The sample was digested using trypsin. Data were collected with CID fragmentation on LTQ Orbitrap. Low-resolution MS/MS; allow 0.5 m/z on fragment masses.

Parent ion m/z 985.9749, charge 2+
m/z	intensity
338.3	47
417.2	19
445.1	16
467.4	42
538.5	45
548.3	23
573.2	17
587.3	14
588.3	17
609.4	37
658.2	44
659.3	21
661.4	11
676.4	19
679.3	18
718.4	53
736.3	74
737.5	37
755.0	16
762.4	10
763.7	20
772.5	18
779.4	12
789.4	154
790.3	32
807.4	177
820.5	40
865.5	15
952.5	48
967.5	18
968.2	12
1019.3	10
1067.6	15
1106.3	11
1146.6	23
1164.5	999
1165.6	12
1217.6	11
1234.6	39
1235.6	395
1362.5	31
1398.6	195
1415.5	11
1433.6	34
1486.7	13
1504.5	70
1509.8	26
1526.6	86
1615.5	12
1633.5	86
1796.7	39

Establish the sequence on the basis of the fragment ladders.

The precursor at m/z 985.9749 with charge 2+ has a neutral mass of 1969.935 Da.

y ladder, starting at 19.018 for water plus a proton, read from the C-terminus:
y2 338.3: +319.3 = maybe R + Y; order not shown
y3 467.4: +129.1 = E
y4 538.5: +71.1 = A
y5 609.4: +70.9 = A
y7 865.5: +256.1 = a mass that would fit K/Q + K/Q
y8 952.5: +87.0 = S
y10 1164.5: +212.0 = maybe D + P, or L/I + V; order not shown
y11 1235.6: +71.1 = A
y12 1398.6: +163.0 = Y
y13 1526.6: +128.0 = K/Q
End of the y ladder to MH+: 444.3 = an open gap

The b series goes from the N-terminus, and its starting value is a proton (1.007):
b? 736.3: +735.3 = an open gap
b? 807.4: +71.1 = A
b? 1234.6: +427.2 = an open gap
b? 1362.5: +127.9 = K/Q
b? 1433.6: +71.1 = A
b? 1504.5: +70.9 = A
b? 1633.5: +129.0 = E
b? 1796.7: +163.2 = Y
Mass difference, last b ion to MH+ minus H2O: 156.2 = R

Joining the ladders at b 1234.6 and y 865.5: 128.2 = K/Q

That gives <gap 444.3>(K/Q)YA<gap 212.0>S(K/Q)(K/Q)AAEYR; these steps do not settle the rest.

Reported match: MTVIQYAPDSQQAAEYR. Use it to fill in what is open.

- MTVI: calculated 444.241, observed 444.3
- PD: calculated 212.080, observed 212.0
The whole peptide comes to 1969.920 Da, against 1969.935 measured.

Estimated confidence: 99%
Identified fragments: y2 338.3; y3 467.4; y4 538.5; y5 609.4; b6-H2O 718.4; b6 736.3; y13²⁺ 763.7; b7-H2O 789.4; b7 807.4; y14²⁺ 820.5; y7 865.5; y8 952.5; y10-H2O 1146.6; y10 1164.5; y10 13C 1165.6; b11 1234.6; y11 1235.6; b12 1362.5; y12 1398.6; b13 1433.6; b14-H2O 1486.7; b14 1504.5; y13-NH3 1509.8; y13 1526.6; b15 1633.5; b16 1796.7